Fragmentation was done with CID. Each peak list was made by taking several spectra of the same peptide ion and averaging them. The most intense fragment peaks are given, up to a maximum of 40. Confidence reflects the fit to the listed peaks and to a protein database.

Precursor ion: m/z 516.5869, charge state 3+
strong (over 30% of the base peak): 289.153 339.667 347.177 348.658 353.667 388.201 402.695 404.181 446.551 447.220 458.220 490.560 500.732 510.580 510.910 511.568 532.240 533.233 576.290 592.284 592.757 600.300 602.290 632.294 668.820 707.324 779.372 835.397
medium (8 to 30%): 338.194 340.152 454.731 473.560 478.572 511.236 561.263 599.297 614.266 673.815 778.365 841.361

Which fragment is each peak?
289.153 → y2 +NR
404.181 → y3 +D
532.240 → y4 +Q
778.365 → y6 +FV
835.397 → y7 +G
600.300 → y10(2+) +QVH
668.820 → y11(2+) +H
478.572 → y12(3+) +P
576.290 → b5
614.266 → y5-17
348.658 → b6-17(2+)
510.580 → p-18(3+)
510.910 → p-17(3+)
599.297 → int PHQVH
511.236 → p-17(3+)+i
511.568 → p-17(3+)+2i

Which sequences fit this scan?
1) NPHQVHGFVQDNR	99%